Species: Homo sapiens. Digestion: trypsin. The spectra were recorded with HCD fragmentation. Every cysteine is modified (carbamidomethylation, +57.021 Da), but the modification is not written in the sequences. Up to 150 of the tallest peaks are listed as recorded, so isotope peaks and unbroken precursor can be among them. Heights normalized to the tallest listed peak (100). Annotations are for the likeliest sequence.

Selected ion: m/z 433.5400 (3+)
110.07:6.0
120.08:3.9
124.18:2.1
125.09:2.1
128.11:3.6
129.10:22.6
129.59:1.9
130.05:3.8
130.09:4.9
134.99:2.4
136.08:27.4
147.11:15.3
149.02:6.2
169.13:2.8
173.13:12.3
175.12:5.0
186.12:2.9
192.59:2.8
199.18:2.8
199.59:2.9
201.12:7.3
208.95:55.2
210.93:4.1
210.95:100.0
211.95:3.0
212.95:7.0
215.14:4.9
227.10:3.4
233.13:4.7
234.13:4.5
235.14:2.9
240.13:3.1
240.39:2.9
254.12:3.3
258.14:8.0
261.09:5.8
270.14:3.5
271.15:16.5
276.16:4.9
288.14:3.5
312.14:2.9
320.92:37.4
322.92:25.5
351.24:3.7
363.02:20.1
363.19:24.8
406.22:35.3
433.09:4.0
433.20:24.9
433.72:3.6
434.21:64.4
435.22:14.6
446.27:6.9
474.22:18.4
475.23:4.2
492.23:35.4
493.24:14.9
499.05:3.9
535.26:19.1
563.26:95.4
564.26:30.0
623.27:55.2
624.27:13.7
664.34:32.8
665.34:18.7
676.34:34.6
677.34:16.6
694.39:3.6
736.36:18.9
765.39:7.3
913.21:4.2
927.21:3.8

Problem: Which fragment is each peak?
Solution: 147.11 (y1 +K), 276.16 (y2 +E), 363.19 (y3 +S), 492.23 (y4 +E), 623.27 (y5 +M), 312.14 (y5++), 736.36 (y6 +L), 271.15 (b2 +RN), 563.26 (b4 +YE), 676.34 (b5 +L), 129.10 (y1-H2O), 130.09 (y1-NH3), 258.14 (y2-H2O), 474.22 (y4-H2O), 254.12 (b2-NH3), 406.22 (a3), 535.26 (a4), 261.09 (int ME), 136.08 (Y immonium), 493.24 (y4 iso1), 564.26 (b4 iso1), 624.27 (y5 iso1), 677.34 (b5 iso1)

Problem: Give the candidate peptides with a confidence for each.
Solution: RNYELMESEK
Estimated probability: 99%

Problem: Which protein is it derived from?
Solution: Erlin-2 (ERLIN2, O94905), residues 181 to 190.

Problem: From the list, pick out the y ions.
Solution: y1, y2, y3, y4, y5 and y6.